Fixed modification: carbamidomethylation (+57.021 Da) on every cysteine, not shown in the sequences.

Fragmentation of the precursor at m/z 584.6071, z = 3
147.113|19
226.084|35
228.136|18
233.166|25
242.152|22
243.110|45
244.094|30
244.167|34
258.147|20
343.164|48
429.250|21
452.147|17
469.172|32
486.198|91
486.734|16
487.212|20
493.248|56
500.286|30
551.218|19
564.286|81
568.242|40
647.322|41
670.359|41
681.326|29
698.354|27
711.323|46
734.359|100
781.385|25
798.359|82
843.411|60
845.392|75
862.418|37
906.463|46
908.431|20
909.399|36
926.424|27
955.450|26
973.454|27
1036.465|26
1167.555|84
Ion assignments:
147.113,y1
226.084,b2-17
242.152,LQ internal
243.110,b2
244.094,NE internal
258.147,y2-17
343.164,NEV internal
429.250,y4-64
469.172,b4-17
486.198,b4
493.248,y4
500.286,y5-64
564.286,y5
568.242,b5-17
647.322,y6-64
670.359,a6
681.326,b6-17
698.354,b6
711.323,y6
734.359,y7-64
798.359,y7
862.418,y8-64
909.399,y8-17
926.424,y8
1036.465,y9-18
1167.555,y10
Match: NQNEVLQQSM(+15.99)AAM(+15.99)QK (confidence 99%)
Mods: oxidation on M10 and oxidation on M13
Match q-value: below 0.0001
Neutral mass: 1750.799 Da
Residues the ladder does not order: N1-Q2, N3-E4, A12-Q14

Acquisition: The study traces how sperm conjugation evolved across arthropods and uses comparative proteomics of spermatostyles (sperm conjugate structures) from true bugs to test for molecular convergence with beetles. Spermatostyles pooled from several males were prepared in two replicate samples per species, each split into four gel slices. The sample: organism: Cuerna striata; material: spermatostyles (pooled from several males); extract: SDS-PAGE gel slice, in-gel tryptic digest; fraction: gel slice 4. Digestion of the proteins employed trypsin. Which instrument? Orbitrap Fusion Lumos.